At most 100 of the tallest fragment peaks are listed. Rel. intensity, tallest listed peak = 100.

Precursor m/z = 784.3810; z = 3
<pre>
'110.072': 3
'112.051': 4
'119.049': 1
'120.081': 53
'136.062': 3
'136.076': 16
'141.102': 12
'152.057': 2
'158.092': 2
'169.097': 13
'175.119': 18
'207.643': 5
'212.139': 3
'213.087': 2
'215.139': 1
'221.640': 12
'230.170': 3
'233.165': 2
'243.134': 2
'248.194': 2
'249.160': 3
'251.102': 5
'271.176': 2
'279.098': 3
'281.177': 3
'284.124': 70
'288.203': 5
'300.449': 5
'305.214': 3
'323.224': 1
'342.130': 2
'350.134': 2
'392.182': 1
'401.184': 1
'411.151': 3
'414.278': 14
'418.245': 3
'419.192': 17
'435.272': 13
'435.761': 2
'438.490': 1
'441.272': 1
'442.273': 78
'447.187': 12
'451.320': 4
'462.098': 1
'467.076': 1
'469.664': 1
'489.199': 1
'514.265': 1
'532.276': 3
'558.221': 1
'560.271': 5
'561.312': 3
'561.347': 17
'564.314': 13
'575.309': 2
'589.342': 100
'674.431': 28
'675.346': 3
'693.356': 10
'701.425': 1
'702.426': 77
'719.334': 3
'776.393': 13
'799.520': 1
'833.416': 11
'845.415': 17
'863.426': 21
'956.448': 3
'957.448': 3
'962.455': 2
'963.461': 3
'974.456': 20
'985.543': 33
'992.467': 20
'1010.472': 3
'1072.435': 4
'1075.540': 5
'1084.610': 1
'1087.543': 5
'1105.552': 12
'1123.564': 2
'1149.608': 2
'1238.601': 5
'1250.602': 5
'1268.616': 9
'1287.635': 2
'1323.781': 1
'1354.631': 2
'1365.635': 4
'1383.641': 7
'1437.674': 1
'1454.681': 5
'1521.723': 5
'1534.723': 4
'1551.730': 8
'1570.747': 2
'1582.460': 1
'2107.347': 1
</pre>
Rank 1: [+304.2071]-HFIPADYLEST[+79.9663]EEFIR
Confidence in the match: high, 95%
Other candidates: [+304.2071]-HFIPADYLES[+79.9663]TEEFIR (very low, 5%)
Mods: a TMTpro tag on the N-terminus and phosphorylation on T11 | Calculated monoisotopic mass: 2350.1207 Da | Cleavages seen: 10 of 15 | Observed mass: 2350.121 Da | Stretches of unproven order: P4-A5, Y7-T11
Peak labels (first sequence):
y1+: 175.12
y2+: 288.20
y3+: 435.27
y4+: 564.31
y5+: 693.36
b1+: 442.27
b1++: 221.64
b2+: 589.34
b3+: 702.43
b5++: 435.76
b6+: 985.54
y1-NH3+: 158.09
y2-NH3+: 271.18
y3-NH3+: 418.25
y5-H2O+: 675.35
y6-H3PO4+: 776.39
y7-H3PO4+: 863.43
y8-H3PO4+: 992.47
y8-H2O+: 1072.44
y9-H3PO4+: 1105.55
y10-H3PO4+: 1268.62
y11-H3PO4+: 1383.64
y12-H3PO4+: 1454.68
y13-H3PO4+: 1551.73
a1+: 414.28
a2+: 561.35
a3+: 674.43
internal PA-CO: 141.10
internal PA: 169.10
internal LE-CO: 215.14
internal LE: 243.13
internal DY-CO: 251.10
internal DY: 279.10
internal PAD: 284.12
internal ADY: 350.13
internal DYL: 392.18
internal PADY: 447.19
internal PADYL: 560.27
immonium H: 110.07
immonium F: 120.08
immonium Y: 136.08
cleaved tag: 305.21

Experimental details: The sample comes from Homo sapiens. Conditions of this sample: material: left ventricular myocardium. Proteins were digested with trypsin. Which instrument? Q Exactive HF-X. The software merged each recognised isotope cluster into one peak at charge 1.